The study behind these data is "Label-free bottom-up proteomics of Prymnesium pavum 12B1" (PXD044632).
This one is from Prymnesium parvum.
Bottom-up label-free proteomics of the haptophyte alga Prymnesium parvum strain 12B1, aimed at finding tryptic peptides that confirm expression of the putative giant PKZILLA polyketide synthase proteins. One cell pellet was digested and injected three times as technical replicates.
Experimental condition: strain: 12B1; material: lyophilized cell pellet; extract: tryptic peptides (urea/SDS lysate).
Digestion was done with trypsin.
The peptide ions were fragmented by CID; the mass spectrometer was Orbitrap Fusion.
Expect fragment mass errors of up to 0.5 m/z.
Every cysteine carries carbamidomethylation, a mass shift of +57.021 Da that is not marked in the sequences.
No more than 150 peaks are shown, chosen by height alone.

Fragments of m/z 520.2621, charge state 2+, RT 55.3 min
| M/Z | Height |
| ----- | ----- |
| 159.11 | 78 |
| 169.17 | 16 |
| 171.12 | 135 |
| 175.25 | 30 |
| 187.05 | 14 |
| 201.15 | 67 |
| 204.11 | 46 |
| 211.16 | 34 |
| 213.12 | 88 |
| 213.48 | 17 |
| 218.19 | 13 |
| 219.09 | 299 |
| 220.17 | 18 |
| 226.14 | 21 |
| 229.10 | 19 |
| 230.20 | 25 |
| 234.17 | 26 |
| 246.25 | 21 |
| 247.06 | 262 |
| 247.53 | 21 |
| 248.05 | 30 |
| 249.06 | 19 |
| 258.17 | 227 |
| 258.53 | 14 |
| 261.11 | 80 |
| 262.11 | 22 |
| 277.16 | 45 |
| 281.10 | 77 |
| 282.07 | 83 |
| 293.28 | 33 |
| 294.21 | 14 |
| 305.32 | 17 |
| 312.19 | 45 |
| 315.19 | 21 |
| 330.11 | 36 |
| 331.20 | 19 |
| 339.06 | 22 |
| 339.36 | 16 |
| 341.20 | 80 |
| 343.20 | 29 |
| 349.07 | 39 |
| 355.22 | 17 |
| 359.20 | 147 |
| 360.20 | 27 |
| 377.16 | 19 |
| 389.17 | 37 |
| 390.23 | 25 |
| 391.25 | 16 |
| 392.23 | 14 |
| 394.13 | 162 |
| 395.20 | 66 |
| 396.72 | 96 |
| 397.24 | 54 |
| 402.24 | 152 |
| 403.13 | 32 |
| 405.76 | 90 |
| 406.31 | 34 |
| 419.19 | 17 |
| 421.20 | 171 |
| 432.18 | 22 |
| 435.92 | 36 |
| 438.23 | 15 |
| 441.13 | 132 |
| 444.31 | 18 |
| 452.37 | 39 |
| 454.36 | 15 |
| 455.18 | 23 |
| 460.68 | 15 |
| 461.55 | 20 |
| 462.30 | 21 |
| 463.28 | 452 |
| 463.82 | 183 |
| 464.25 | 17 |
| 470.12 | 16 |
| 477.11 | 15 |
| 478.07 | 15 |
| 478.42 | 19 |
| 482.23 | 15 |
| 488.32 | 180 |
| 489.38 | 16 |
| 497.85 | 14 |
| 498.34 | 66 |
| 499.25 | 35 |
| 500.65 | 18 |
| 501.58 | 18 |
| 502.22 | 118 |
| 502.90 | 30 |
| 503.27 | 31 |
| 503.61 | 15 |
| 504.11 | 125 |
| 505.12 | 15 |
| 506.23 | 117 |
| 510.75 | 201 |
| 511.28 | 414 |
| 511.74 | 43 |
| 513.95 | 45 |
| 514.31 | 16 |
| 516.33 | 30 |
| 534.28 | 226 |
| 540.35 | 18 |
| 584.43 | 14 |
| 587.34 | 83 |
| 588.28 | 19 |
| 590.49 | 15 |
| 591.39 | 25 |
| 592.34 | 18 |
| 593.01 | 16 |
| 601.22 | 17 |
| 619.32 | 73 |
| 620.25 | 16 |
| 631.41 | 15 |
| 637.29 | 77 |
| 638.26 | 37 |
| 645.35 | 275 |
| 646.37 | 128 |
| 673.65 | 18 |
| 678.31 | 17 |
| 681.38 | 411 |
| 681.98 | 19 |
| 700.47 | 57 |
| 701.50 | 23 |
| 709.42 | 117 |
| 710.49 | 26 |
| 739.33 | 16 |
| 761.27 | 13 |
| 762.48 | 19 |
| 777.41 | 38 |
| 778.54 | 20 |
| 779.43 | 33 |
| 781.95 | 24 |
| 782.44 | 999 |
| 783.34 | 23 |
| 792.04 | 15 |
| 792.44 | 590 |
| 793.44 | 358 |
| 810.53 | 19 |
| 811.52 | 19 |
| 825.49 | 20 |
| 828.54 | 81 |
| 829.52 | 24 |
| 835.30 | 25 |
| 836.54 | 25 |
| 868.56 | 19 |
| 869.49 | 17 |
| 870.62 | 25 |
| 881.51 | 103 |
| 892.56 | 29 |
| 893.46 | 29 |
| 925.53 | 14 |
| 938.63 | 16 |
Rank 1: TGVTFICGGK (confidence 99%)
Formula: C45H74N12O14S; Monoisotopic mass: 1038.5168 Da; Mass error: -6.9 ppm; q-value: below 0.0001; From protein: glycerol-3-phosphate dehydrogenase (AB1Y20_021276, A0AB34JLL2); Taxon: Prymnesium parvum; Measured neutral mass: 1038.510 Da; Order not fixed by the main ion series: T1-G2
Peak annotations:
mz,ion
159.11,b2
204.11,y2
230.20,a3
258.17,b3
261.11,y3
341.20,b4-H2O
359.20,b4
360.20,b4 isotope
421.20,y4
488.32,b5-H2O
489.38,b5-H2O isotope
506.23,b5
511.28,parent-H2O++
534.28,y5
591.39,a6
619.32,b6
620.25,b6 isotope
681.38,y6
779.43,b7
782.44,y7
783.34,y7 isotope
836.54,b8
881.51,y8
893.46,b9